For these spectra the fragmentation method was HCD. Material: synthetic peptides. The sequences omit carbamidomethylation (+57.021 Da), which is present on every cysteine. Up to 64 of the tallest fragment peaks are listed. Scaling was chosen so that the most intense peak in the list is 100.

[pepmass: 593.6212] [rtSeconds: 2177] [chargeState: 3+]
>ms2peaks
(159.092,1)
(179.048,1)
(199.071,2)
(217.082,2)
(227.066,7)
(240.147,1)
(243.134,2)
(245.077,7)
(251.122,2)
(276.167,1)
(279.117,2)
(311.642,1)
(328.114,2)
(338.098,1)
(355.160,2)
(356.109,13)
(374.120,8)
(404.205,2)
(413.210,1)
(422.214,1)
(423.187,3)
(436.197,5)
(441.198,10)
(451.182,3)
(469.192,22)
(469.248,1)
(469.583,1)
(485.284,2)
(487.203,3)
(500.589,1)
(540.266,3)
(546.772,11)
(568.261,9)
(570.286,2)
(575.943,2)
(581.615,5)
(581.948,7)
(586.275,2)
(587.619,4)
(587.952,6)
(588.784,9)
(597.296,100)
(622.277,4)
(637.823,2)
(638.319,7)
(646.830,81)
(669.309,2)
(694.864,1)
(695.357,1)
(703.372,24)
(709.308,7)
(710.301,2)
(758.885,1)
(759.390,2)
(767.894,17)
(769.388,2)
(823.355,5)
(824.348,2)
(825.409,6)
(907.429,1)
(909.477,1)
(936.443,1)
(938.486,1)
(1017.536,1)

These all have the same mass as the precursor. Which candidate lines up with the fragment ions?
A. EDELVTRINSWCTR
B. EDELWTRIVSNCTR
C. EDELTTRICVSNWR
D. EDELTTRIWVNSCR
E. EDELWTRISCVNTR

A - EDELVTRINSWCTR.

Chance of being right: 99%
Matched peaks: 159.092 is immonium W, 217.082 is a(2), 227.066 is b(2)-H2O, 243.134 is int(EL), 245.077 is b(2), 276.167 is y(2), 311.642 is y(4) 2+, 355.160 is y(5) 2+, 356.109 is b(3)-H2O, 374.120 is b(3), 413.210 is b(7)-H2O 2+, 422.214 is b(7) 2+, 436.197 is y(3), 469.192 is b(4)-H2O, 469.248 is y(11) 3+, 469.583 is y(11) 3+ M+1, 485.284 is int(TRIN), 487.203 is b(4), 546.772 is y(8) 2+, 568.261 is b(5)-H2O, 570.286 is b(10)-H2O 2+, 586.275 is b(5), 587.619 is prec-H2O 3+, 587.952 is prec-NH3 3+, 588.784 is y(9)-NH3 2+, 597.296 is y(9) 2+, 622.277 is y(4), 637.823 is y(10)-H2O 2+, 638.319 is y(10)-NH3 2+, 646.830 is y(10) 2+, 669.309 is b(6)-H2O, 694.864 is y(11)-NH3 2+, 703.372 is y(11) 2+, 709.308 is y(5), 758.885 is y(12)-H2O 2+, 767.894 is y(12) 2+, 823.355 is y(6), 825.409 is y(13) 2+, 936.443 is y(7)